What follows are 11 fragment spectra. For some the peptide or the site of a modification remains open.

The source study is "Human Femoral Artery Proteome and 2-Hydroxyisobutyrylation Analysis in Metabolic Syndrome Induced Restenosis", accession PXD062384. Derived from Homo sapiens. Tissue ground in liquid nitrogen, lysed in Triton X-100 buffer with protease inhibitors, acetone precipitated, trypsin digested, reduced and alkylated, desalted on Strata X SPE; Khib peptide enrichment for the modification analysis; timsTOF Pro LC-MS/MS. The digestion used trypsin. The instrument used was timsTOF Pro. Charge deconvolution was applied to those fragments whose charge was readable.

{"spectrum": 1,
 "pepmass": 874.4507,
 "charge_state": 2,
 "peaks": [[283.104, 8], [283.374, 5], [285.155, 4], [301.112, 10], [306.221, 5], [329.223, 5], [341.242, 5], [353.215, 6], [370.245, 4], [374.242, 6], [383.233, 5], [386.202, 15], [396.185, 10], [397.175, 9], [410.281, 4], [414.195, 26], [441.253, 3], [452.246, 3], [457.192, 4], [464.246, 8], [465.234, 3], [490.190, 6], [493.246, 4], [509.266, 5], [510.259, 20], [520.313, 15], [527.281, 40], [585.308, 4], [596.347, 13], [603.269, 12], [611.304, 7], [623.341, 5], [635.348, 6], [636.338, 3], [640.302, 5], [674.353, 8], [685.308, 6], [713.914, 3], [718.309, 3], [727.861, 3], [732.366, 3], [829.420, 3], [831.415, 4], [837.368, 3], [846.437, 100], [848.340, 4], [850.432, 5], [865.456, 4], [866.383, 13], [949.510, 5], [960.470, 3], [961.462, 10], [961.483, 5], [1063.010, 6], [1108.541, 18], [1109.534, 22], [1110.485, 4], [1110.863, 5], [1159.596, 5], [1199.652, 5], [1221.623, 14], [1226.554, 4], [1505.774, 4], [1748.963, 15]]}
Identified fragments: 520.313 y4; 635.348 y5 +N[+0.9840]; 846.437 y7 +PN; 961.462 y8 +D; 1108.541 y9 +F; 1221.623 y10 +I; 611.304 y10++; 1505.774 y13 +GNL; 414.195 b4; 527.281 b5 +L; 732.366 y6-NH3; 829.420 y7-NH3; 396.185 b4-H2O; 397.175 b4-NH3; 509.266 b5-H2O; 510.259 b5-NH3; 623.341 b6-NH3; 386.202 a4; 865.456 precursor-H2O++; 283.104 int EGN-H2O; 285.155 int GNL; 301.112 int EGN; 374.242 int LIF; 1109.534 y9 isotope
Peptide: IEGNLIFDPNN[+0.9840]YLPK
Est. probability: 95%
Modifications: deamidation on N11
Precursor mass error: +2.3 ppm
Bond coverage: 8 of 14
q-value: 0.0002
Species: Homo sapiens
Observed mass: 1746.887 Da

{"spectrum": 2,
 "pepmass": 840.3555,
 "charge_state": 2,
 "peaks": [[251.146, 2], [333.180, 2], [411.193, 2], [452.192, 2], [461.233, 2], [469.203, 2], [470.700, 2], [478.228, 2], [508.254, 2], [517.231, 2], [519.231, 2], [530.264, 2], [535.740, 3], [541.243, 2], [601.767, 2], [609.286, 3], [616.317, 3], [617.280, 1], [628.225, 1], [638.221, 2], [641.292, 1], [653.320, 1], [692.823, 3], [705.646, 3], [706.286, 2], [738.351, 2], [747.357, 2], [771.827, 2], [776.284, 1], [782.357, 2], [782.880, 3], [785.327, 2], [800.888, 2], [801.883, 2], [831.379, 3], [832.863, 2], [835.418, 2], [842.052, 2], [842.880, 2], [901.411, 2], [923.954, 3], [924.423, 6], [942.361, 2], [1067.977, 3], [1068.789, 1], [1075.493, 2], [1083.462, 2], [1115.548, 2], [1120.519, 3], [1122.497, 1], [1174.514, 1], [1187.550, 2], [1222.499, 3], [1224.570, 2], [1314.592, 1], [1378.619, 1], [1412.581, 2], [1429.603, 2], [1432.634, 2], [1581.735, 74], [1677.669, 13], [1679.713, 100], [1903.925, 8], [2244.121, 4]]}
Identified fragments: 333.180 y3 +EGK; 461.233 y4 +Q; 628.225 y5 +S[+79.9663]; 942.361 y7 +WQ; 771.827 y12++; 251.146 b2 +HI; 508.254 b4 +QE; 738.351 b6 +TE; 924.423 b7 +W; 530.264 y5-H3PO4; 706.286 y11-H2O++; 1378.619 b11-H3PO4; 1679.713 precursor
Peptide: HIQETEWQS[+79.9663]QEGK
Est. probability: 90%
Modifications: phosphorylation on S9
Precursor mass error: -1.4 ppm
Bond coverage: 8 of 12
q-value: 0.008
Species: Homo sapiens
Observed mass: 1678.696 Da

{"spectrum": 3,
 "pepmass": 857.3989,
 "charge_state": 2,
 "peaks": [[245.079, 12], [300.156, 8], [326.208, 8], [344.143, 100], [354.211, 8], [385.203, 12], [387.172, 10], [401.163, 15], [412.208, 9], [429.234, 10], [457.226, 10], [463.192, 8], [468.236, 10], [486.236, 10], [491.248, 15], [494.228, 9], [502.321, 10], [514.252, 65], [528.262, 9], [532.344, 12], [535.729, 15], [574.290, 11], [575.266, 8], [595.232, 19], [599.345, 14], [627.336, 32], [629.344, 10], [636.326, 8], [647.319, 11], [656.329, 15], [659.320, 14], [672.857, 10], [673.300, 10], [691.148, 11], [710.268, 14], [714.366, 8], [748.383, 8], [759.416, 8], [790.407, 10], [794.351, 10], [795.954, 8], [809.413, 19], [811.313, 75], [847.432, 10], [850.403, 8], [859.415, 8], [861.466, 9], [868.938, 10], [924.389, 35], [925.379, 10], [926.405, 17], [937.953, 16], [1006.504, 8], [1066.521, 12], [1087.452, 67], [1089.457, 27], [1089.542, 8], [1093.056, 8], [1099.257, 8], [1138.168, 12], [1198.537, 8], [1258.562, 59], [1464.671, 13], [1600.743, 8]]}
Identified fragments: 595.232 y4; 710.268 y5 +D; 811.313 y6 +T; 924.389 y7 +L; 1087.452 y8 +Y; 344.143 b3 +VN[+0.9840]E; 457.226 b4 +I; 514.252 b5 +G; 627.336 b6 +I; 790.407 b7 +Y; 429.234 a4; 245.079 int N[+0.9840]E; 300.156 int EIG
Peptide: VN[+0.9840]EIGIYLTDC[+57.0215]MER
Est. probability: 95%
Modifications: deamidation on N2 and carbamidomethylation on C11
Precursor mass error: +4.8 ppm
Bond coverage: 8 of 13
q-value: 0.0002
Species: Homo sapiens
Observed mass: 1712.783 Da

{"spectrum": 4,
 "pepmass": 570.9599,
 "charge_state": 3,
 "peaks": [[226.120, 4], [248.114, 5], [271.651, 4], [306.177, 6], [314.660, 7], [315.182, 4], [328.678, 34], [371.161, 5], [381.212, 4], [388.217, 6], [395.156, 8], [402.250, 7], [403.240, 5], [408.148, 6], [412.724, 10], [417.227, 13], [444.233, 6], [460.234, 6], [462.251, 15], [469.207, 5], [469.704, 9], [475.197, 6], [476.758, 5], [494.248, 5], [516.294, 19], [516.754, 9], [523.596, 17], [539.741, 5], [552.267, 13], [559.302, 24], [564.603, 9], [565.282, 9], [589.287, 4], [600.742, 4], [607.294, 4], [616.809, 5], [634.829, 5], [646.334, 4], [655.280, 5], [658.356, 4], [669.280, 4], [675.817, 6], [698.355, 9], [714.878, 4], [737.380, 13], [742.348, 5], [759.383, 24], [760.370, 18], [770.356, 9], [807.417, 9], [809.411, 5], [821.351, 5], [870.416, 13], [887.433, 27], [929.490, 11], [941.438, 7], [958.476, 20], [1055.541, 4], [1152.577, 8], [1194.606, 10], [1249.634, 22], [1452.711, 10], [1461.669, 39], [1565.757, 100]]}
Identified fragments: 402.250 y3 +QVR; 516.294 y4 +N; 759.383 y6 +NQ[+0.9840]; 887.433 y7 +Q; 958.476 y8 +A; 1055.541 y9 +P; 1152.577 y10 +P; 1249.634 y11 +P; 462.251 b4; 559.302 b5 +P; 328.678 b6++ +P; 412.724 b8++ +PA; 476.758 b9++ +Q; 314.660 y5-NH3++; 742.348 y6-NH3; 870.416 y7-NH3; 941.438 y8-NH3; 616.809 y11-NH3++; 714.878 y13-NH3++; 1565.757 y14-NH3; 248.114 b2-H2O; 444.233 b4-H2O; 807.417 b8-NH3; 589.287 b11-H2O++; 760.370 b14-NH3++; 565.282 precursor-NH3+++
Peptide: QHPVPPPAQNQ[+0.9840]NQVR
Est. probability: 55%
Alternatives: QHPVPPPAQN[+0.9840]QNQVR - 35%
These differ only in where the modification sits.
Species: Homo sapiens
Observed mass: 1709.858 Da

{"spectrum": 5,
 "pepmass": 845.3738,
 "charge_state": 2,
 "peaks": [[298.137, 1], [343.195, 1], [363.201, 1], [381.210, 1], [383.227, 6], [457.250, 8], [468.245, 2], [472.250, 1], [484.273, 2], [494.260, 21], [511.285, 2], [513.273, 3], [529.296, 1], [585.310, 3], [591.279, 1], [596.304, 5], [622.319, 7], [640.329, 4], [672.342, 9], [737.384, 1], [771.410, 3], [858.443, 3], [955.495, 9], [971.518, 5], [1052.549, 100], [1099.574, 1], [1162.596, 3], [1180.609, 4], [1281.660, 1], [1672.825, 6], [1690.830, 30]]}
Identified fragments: 472.250 y4
Peptide: LC[+57.0215]MGSGLN[-17.0265]LC[+57.0215]EPNNK
Est. probability: 30%
Observed mass: 1688.733 Da

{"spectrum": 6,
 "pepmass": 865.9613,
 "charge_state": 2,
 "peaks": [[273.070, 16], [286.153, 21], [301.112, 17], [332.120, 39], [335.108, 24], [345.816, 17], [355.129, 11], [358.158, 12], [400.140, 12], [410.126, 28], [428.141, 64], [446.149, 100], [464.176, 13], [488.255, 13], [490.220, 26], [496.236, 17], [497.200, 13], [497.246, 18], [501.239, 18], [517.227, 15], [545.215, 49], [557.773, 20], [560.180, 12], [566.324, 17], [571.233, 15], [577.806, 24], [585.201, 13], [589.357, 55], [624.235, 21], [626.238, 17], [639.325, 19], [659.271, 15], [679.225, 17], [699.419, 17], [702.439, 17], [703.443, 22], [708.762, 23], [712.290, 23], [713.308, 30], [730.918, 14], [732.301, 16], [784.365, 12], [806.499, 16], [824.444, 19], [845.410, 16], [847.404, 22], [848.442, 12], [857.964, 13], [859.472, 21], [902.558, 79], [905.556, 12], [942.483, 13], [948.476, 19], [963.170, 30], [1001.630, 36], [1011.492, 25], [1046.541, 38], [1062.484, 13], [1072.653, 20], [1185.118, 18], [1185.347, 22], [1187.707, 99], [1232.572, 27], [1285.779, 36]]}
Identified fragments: 589.357 y5; 702.439 y6 +L; 902.558 y8 +TV; 1001.630 y9 +V; 1072.653 y10 +A; 1285.779 y12 +VN; 446.149 b4; 545.215 b5 +V; 659.271 b6 +N; 428.141 b4-H2O; 712.290 b7-H2O; 1011.492 b10-H2O; 517.227 a5
Peptide: DN[+0.9840]SQVNAVTVLTLLDK
Est. probability: 80%
Alternatives: DNSQ[+0.9840]VNAVTVLTLLDK - 10%
These differ only in where the modification sits.
Species: Homo sapiens
Observed mass: 1729.908 Da

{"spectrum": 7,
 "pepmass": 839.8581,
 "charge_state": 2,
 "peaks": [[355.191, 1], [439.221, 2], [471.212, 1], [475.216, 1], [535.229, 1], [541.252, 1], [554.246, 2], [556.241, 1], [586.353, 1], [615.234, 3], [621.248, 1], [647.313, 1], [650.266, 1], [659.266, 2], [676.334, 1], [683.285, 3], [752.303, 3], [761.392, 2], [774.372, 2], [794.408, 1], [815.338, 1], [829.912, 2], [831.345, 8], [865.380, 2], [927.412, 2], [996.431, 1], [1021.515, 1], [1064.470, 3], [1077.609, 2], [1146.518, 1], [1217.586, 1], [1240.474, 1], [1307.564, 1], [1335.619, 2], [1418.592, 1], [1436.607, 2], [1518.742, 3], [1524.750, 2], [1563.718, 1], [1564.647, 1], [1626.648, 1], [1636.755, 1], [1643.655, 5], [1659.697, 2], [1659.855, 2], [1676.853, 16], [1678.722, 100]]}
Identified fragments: 439.221 y3 +YEK; 554.246 y4 +D; 683.285 y5 +E; 927.412 y7 +LM; 1064.470 y8 +H; 1307.564 y10 +NE; 1436.607 y11 +E; 1564.647 y12 +Q; 615.234 b5; 752.303 b6 +H; 865.380 b7 +L; 996.431 b8 +M; 1240.474 b10 +ED; 1418.592 y11-H2O; 831.345 precursor-NH3++
Peptide: NQENEHLMEDYEK
Est. probability: 99%
Modifications: none
Precursor mass error: +4.5 ppm
Bond coverage: 9 of 12
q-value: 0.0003
Species: Homo sapiens
Observed mass: 1677.702 Da

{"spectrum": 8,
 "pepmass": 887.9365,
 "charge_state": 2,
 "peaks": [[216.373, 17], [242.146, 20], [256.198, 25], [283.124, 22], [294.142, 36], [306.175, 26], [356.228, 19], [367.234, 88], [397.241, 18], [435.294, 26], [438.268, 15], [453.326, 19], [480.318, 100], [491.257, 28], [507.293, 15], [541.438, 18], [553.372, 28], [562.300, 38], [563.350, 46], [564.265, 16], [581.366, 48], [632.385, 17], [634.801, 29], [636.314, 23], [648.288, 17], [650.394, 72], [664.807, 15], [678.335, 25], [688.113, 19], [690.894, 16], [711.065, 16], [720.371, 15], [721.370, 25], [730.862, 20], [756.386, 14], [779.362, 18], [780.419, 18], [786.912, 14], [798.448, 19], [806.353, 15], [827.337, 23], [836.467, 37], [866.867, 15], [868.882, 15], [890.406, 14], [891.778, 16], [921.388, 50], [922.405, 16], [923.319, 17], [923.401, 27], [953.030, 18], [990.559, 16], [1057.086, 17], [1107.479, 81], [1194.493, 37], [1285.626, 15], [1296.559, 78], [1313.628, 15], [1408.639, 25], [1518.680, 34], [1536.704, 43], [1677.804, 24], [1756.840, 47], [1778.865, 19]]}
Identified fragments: 491.257 y4; 562.300 y5 +A; 806.353 y7 +ED; 921.388 y8 +D; 1107.479 y9 +W; 1194.493 y10 +S; 648.288 y11++ +T; 1408.639 y12 +L; 1536.704 y13 +Q; 367.234 b3 +[+26.0157]-VLQ; 480.318 b4 +L; 581.366 b5 +T; 1518.680 y13-H2O; 563.350 b5-H2O; 650.394 b6-H2O; 836.467 b7-H2O; 553.372 a5
Peptide: [+26.0157]-VLQLTSWDEDAWASK
Est. probability: 90%
Modifications: an acetaldehyde adduct on the N-terminus
Precursor mass error: +0.6 ppm
Bond coverage: 9 of 14
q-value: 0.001
Species: Homo sapiens
Observed mass: 1773.858 Da

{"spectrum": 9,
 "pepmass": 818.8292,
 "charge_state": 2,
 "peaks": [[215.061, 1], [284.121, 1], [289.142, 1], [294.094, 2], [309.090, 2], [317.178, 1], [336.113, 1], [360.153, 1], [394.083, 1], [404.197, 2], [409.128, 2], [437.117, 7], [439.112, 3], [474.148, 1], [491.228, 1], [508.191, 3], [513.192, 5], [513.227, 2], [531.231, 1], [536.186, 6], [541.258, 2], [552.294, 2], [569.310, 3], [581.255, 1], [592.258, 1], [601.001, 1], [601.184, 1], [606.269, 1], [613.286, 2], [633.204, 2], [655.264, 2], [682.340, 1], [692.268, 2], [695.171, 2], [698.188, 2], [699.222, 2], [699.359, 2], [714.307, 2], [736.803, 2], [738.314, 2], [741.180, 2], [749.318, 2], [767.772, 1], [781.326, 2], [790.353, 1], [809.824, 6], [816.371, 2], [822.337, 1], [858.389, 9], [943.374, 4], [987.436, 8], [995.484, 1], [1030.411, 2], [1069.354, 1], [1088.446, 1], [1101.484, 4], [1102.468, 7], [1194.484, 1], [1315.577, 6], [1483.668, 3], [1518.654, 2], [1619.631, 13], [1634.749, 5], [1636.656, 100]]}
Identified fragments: 569.310 y5; 858.389 y7 +C[+57.0215]E; 987.436 y8 +E; 1101.484 y9 +N; 1315.577 y11 +DV; 437.117 b3 +C[+119.0041]VD; 536.186 b4 +V; 552.294 y5-NH3; 592.258 y10-NH3++; 633.204 b5-NH3; 294.094 a2; 409.128 a3; 508.191 a4; 809.824 precursor-H2O++; 1636.656 precursor
Peptide: C[+119.0041]VDVNEC[+57.0215]ETGVHR
Est. probability: 85%
Modifications: cysteinylation on C1 and carbamidomethylation on C7
Precursor mass error: -0.1 ppm
Bond coverage: 6 of 12
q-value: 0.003
Species: Homo sapiens
Observed mass: 1635.644 Da

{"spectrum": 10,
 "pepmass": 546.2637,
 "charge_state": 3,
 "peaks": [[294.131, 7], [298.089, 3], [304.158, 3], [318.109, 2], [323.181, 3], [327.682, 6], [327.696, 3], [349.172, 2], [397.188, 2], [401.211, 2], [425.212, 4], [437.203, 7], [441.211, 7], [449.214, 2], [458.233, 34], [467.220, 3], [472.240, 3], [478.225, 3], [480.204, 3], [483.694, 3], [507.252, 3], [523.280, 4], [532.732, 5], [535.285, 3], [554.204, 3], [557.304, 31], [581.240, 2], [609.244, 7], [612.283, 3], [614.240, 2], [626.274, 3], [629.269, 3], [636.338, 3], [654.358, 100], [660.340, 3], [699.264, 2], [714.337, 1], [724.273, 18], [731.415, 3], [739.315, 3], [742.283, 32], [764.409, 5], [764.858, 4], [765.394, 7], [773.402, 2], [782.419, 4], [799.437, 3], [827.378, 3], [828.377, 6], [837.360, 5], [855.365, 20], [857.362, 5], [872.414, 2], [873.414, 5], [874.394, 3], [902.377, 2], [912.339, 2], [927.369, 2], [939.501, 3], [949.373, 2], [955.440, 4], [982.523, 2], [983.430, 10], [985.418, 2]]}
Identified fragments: 304.158 y2 +ER; 401.211 y3 +P; 458.233 y4 +G; 557.304 y5 +V; 654.358 y6 +P; 327.682 y6++; 782.419 y7 +Q; 467.220 b4; 742.283 b6 +C[+57.0215]D; 855.365 b7 +L; 983.430 b8 +Q; 441.211 y4-NH3; 636.338 y6-H2O; 764.409 y7-H2O; 765.394 y7-NH3; 449.214 b4-H2O; 609.244 b5-H2O; 724.273 b6-H2O; 837.360 b7-H2O; 483.694 b8-NH3++
Peptide: ETVHC[+57.0215]DLQPVGPER
Est. probability: 99%
Modifications: carbamidomethylation on C5
Precursor mass error: +1.1 ppm
Bond coverage: 8 of 13
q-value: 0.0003
Species: Homo sapiens
Observed mass: 1635.769 Da

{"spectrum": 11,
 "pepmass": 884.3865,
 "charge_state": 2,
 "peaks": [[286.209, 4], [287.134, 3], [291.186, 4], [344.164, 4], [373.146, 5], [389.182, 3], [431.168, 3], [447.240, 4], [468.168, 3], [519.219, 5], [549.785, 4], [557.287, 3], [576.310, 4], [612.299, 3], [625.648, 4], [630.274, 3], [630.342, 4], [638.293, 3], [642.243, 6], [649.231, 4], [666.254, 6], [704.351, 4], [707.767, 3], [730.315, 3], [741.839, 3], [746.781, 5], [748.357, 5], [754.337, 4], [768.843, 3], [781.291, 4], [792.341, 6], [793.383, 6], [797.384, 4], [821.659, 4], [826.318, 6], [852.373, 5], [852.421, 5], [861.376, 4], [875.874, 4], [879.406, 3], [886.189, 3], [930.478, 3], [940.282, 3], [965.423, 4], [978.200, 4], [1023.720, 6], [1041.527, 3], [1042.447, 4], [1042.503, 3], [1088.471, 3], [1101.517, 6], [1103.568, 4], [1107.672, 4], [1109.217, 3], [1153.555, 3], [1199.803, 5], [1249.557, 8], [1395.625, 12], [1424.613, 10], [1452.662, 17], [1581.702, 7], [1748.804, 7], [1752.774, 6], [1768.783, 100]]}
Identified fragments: 930.478 y10; 1101.517 y12 +GN; 1395.625 y14 +FM[+15.9949]; 1452.662 y15 +G; 519.219 b5; 666.254 b6 +M[+15.9949]; 649.231 b6-NH3; 287.134 a3
Peptide: GEQGFM[+15.9949]GNTGPTGAVGDR at M+1
Est. probability: 20%
Alternatives: GEQGFM[+15.9949]GN[+0.9840]TGPTGAVGDR - 5%
Either deamidation, or the instrument picked a heavier isotope.
Observed mass: 1766.758 Da (M+1 peak)